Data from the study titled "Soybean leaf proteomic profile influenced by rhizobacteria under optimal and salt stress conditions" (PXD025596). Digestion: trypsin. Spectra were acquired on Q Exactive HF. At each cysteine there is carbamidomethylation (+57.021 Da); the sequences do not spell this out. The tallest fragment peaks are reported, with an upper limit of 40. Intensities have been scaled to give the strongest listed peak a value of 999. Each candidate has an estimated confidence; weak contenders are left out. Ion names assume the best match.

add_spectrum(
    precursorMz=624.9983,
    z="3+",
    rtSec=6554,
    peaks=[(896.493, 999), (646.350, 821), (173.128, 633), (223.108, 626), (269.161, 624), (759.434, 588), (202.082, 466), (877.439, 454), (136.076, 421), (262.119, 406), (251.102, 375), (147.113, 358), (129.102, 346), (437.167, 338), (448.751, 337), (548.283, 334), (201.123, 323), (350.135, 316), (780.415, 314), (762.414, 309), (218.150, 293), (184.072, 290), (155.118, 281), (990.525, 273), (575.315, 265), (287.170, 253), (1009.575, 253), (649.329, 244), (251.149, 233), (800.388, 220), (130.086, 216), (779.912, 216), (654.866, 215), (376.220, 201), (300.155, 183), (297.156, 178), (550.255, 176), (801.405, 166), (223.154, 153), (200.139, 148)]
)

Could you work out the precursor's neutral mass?
Taking the proton mass 1.00728 off the m/z and then multiplying by 3 gives 1871.973 Da.

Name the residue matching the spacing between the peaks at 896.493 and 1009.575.
A difference of 113.082 is observed; it matches leucine or isoleucine (L/I), residue mass 113.084.

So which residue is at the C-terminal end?
Lysine, K.

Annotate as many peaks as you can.
147.113 is y1 +K, 218.150 is y2 +A, 376.220 is y4 +SA, 575.315 is y6 +AQ, 646.350 is y7 +A, 759.434 is y8 +I, 896.493 is y9 +H, 448.751 is y9 2+, 1009.575 is y10 +I, 654.866 is y13 2+ +ADL, 779.912 is y15 2+ +SY, 202.082 is b3 +GGS, 129.102 is y1-H2O, 130.086 is y1-NH3, 200.139 is y2-H2O, 201.123 is y2-NH3, 184.072 is b3-H2O, 297.156 is b4-H2O, 223.108 is int. SY-CO, 223.154 is int. IH-CO, 251.102 is int. SY, 251.149 is int. IH, 300.155 is int. ADL, 350.135 is int. YAD, 437.167 is int. SYAD, 136.076 is Y immonium, 780.415 is y15 2+ isotope

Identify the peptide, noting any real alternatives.
GGSISYADLIHIAAQSAAK, 0.99

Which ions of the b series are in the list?
b3.